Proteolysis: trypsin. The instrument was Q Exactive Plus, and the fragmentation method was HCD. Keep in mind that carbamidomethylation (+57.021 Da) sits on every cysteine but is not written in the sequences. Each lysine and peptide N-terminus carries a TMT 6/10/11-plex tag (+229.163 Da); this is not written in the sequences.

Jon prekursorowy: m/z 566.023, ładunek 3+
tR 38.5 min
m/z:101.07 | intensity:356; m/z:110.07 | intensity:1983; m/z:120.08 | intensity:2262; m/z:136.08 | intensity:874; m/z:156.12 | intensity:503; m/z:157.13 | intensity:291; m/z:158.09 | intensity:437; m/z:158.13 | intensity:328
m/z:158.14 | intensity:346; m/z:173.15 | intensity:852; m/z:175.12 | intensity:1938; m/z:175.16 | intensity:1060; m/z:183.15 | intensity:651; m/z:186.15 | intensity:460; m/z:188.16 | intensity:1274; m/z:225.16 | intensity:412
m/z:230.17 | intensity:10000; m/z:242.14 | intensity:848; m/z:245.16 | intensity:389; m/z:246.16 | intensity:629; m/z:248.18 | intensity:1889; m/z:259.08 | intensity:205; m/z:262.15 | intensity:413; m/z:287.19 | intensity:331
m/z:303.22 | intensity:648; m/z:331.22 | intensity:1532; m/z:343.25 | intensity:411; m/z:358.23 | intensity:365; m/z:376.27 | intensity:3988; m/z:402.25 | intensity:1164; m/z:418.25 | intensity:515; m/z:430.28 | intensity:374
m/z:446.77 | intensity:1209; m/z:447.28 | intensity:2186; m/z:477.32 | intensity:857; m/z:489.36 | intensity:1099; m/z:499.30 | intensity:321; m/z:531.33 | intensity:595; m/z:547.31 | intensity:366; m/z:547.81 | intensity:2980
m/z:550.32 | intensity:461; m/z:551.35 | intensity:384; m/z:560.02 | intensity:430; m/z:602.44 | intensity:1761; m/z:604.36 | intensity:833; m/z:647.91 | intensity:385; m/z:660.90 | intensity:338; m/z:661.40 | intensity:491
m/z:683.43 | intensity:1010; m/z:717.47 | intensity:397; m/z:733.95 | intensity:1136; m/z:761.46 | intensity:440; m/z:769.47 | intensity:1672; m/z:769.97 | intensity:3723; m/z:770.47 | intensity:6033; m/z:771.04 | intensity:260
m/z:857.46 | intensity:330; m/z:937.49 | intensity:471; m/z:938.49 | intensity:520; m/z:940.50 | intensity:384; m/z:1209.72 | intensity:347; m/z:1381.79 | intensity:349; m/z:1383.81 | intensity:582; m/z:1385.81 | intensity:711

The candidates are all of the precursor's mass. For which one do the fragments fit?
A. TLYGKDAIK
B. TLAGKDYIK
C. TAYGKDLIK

Pick C, TAYGKDLIK.

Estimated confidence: almost certain
Assigned peaks: 230.17 (intact tag) | 376.27 (y1) | 547.81 (b6(2+)) | 602.44 (y3) | 331.22 (b1) | 402.25 (b2) | 489.36 (y2) | 683.43 (y8(2+)) | 136.08 (imm. Y) | 604.36 (b7(2+)) | 303.22 (a1) | 661.40 (b8(2+) M+1) | 560.02 (parent-H2O(3+)) | 717.47 (y4) | 647.91 (y7(2+)) | 660.90 (b8(2+))